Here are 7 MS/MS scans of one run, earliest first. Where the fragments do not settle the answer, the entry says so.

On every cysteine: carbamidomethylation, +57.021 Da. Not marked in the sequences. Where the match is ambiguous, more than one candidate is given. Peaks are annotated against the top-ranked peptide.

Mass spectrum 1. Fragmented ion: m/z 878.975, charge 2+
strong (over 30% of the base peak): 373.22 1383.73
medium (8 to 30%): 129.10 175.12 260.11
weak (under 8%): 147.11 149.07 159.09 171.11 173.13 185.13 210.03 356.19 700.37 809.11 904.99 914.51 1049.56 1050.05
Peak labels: 175.12 = y1 +R, 373.22 = y3 +PT, 914.51 = y8, 171.11 = b2 +AV, 1383.73 = b12, 356.19 = y3-NH3, 185.13 = int. LA, 159.09 = imm(W)
Sequences that fit:
- AVWLTRDELLADPTR picked at isotope +1 | good, 90%
Matched intensity: 82% | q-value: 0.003 | Source protein: Phosphatase NudJ (nudJ, Q88FS0) | Precursor neutral mass: 1755.935 Da (M+1 peak)

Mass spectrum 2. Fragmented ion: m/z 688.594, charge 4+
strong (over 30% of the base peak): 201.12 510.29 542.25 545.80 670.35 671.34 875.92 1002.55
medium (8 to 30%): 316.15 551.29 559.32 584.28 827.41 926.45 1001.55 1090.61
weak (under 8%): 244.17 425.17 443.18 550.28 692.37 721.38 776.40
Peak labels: 550.28 = y5, 875.92 = y16++, 584.28 = y16+++, 926.45 = y17++ +T, 201.12 = b2 +TV, 316.15 = b3 +D
Sequences that fit:
- TVDLGGAWVTPGLIDCHTHAVFGGNR picked at isotope +1 | tentative, 60%
Precursor neutral mass: 2750.347 Da (M+1 peak)

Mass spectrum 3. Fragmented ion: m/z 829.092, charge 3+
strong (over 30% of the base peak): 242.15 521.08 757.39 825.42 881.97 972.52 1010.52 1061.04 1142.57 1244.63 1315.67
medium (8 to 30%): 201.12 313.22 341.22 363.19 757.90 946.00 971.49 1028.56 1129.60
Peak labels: 363.19 = y3 +SEK, 825.42 = y15++, 881.97 = y16++ +L, 946.00 = y17++ +Q, 1010.52 = y18++ +E, 1061.04 = y19++ +T, 1142.57 = y20++ +Y, 201.12 = b2 +VT, 341.22 = int. INL
Sequences that fit:
- VTYTEQLSDDRINLGGVFISEK picked at isotope +1 | tentative, 55%
- VTYTEQLSDDRVNLAGVFISEK picked at isotope +1 | speculative, 30%
Precursor neutral mass: 2484.254 Da (M+1 peak)

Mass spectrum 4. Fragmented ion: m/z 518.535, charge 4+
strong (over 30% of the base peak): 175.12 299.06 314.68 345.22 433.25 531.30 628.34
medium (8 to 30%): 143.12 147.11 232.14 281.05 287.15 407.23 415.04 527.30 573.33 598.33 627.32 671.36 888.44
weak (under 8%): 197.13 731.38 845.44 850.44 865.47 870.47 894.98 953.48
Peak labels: 175.12 = y1 +R, 232.14 = y2 +G, 345.22 = y3 +L, 531.30 = y4 +W, 314.68 = y5++ +P, 671.36 = b12++
Sequences that fit:
- KLFPALGDRLDDTPWLGR picked at isotope +1 | good, 90%
Matched intensity: 32% | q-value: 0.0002 | Source protein: D-lysine oxidase (amaD, Q88GX1) | Precursor neutral mass: 2070.111 Da (M+1 peak)

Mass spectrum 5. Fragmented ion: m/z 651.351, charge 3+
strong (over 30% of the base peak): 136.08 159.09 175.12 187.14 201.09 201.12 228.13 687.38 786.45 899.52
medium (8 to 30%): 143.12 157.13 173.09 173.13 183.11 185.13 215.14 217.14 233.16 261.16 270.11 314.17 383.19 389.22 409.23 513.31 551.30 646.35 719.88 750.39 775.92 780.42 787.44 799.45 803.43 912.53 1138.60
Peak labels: 175.12 = y1 +R, 513.31 = y4 +PLQ, 687.38 = y6 +SS, 786.45 = y7 +V, 899.52 = y8 +L, 228.13 = b3 +GAV, 159.09 = imm(W)
Sequences that fit:
- GAVADAGPWQVLVSSPLQR picked at isotope +1 | good, 90%
Matched intensity: 41% | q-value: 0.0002 | Source protein: Alpha-ribazole-5'-phosphate phosphatase (PP_1680, Q88M94) | Precursor neutral mass: 1951.031 Da (M+1 peak)

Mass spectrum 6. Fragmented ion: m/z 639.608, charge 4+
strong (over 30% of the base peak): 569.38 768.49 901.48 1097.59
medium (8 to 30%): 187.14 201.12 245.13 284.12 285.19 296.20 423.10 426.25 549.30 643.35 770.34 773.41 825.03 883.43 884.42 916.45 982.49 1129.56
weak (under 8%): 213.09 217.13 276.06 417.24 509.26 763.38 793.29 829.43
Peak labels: 569.38 = y5, 285.19 = y5++, 768.49 = y15++, 825.03 = y16++ +I, 276.06 = b2 +CD, 423.10 = b3 +M(+15.99), 793.29 = b7, 296.20 = int. VPV
Sequences that fit:
- CDM(+15.99)IAEGIIGAVKEVGVKVPVVVR picked at isotope +1 | good, 90%
Matched intensity: 43% | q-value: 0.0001 | Source protein: Succinate--CoA ligase [ADP-forming] subunit beta (sucC, Q88FB2) | Precursor neutral mass: 2554.403 Da (M+1 peak)

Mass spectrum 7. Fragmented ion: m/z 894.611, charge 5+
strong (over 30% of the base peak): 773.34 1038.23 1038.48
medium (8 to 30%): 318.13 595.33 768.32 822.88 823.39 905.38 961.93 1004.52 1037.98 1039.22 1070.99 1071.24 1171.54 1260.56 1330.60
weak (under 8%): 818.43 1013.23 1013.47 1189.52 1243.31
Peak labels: 768.32 = y7, 905.38 = y8 +H, 1189.52 = y11 +GNL, 1260.56 = y12 +A, 773.34 = y15++ +GEV, 822.88 = y16++ +V, 961.93 = y18++ +DY, 318.13 = b2 +WM, 823.39 = y16++ M+1
Sequences that fit:
- WMTGDWGGTRTELLDKGYDFTLDYVGEVAGNLHGGYNDDK picked at isotope +3 | tentative, 60%
Precursor neutral mass: 4468.019 Da (M+3 peak)

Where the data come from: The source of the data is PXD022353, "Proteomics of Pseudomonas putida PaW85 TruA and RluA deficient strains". Taxonomy: Pseudomonas putida KT2440. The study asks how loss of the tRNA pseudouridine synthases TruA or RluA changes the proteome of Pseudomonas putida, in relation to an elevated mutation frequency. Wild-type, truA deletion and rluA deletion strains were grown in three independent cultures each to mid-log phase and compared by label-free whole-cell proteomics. Sample details: strain: PaW85 (KT2440 isogenic); material: whole cells; genotype: truA deletion; medium: M9 glucose + casamino acids; time: mid-log phase. Proteolytic enzyme: trypsin. Source instrument: LTQ Orbitrap XL.